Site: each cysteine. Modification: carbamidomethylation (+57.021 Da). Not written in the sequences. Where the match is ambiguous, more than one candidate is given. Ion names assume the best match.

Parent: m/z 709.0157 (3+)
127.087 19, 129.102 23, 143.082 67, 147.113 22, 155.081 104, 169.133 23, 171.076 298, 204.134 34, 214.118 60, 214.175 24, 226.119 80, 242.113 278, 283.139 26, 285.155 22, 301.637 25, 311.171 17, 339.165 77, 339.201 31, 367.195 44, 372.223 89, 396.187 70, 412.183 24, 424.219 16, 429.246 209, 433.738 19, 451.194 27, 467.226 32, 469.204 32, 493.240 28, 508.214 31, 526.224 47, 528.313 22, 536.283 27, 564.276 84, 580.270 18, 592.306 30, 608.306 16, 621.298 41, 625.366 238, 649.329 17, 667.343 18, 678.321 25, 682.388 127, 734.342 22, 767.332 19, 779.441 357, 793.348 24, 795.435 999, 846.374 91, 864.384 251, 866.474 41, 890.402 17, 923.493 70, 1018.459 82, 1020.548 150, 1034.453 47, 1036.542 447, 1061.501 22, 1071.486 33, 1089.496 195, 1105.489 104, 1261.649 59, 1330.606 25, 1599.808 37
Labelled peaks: 795.435 is y9+ | 1036.542 is y12+ | 171.076 is internal P[Oxidation]G | 242.113 is internal P[Oxidation]GA | 864.384 is b11+ | 625.366 is y7+ | 429.246 is y5+ | 1089.496 is b14+ | 682.388 is y8+ | 155.081 is internal GP | 846.374 is b11-H2O+ | 372.223 is y4+ | 1018.459 is b13+ | 226.119 is internal GPA | 339.165 is internal AGPP[Oxidation] | 923.493 is y11+ | 396.187 is internal P[Oxidation]GAPG | 143.082 is internal P[Oxidation]G-CO | 1261.649 is y15+ | 526.224 is b7+ | 367.195 is internal P[Oxidation]GPV | 866.474 is y10+ | 1599.808 is y19+ | 204.134 is y2+ | 1071.486 is b14-H2O+ | 467.226 is internal P[Oxidation]GAPGA | 469.204 is b6+ | 508.214 is b7-H2O+ | 493.240 is internal PAGPP[Oxidation]G | 451.194 is b6-H2O+ | 283.139 is internal GGPA | 1330.606 is b17+ | 412.183 is internal P[Oxidation]GAP[Oxidation]G | 793.348 is b10+ | 129.102 is y1-H2O+ | 1061.501 is a14+ | 528.313 is y6+ | 147.113 is y1+ | 433.738 is y10++ | 127.087 is internal GP-CO | 311.171 is internal GPVG | 424.219 is internal P[Oxidation]GPVG
Assignment: GEGGPAGPP[Oxidation]GAPGAP[Oxidation]GAP[Oxidation]GPVGPAGK, 65%
Precursor neutral mass: 2124.025 Da

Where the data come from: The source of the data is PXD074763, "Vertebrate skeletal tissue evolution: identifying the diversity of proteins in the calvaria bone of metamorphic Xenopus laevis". The biological material was derived from Xenopus laevis. Sample conditions: material: calvaria bone (frontoparietal); time: stage NF60 (metamorphic tadpole). The enzyme used for digestion was trypsin. MS used: Q Exactive HF-X. Note that fragments of known charge are reported as if singly charged.